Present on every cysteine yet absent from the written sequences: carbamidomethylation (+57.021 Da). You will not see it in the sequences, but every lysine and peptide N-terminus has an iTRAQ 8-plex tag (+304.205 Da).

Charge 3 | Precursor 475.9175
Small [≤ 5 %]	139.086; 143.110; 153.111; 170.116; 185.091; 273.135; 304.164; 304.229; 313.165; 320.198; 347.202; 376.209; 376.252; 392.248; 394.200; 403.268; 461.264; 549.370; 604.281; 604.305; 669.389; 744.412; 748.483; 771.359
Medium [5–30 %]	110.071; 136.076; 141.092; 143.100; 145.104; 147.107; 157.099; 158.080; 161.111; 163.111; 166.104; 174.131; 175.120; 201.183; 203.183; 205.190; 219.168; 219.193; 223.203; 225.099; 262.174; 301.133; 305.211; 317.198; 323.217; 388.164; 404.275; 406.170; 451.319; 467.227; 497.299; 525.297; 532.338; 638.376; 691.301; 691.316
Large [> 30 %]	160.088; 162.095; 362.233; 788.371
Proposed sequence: GYLPSHYER
Estimated probability: 99%
Other candidates: none
Molecular formula: C58[13C]7H96N17[15N]O18; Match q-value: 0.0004; Organism: Mus musculus; Measured neutral mass: 1424.731 Da; Order taken from the database: none
Fragment annotation: {"y1 +R": 175.12, "y2 +E": 304.16, "y3 +Y": 467.23, "y4 +H": 604.28, "y5 +S": 691.32, "y6 +P": 788.37, "b1 +G": 362.23, "b2 +Y": 525.30, "b3 +L": 638.38, "a2": 497.30, "internal SHY": 388.16, "immonium H": 110.07, "immonium Y": 136.08, "whole tag": 305.21}

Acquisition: The sample was sourced from Mus musculus. Conditions of this sample: material: cultured fibroblast cells; time: 24 h treatment; medium: DMEM with 10% fetal bovine serum; mixed in run: normal NIH-3T3 and Ras-transformed NIH-3T3 cells treated with vehicle (DMSO), geldanamycin, PU-H71 or pochoxime A. Digestion of the proteins employed trypsin. The instrument in this experiment was TripleTOF 5600.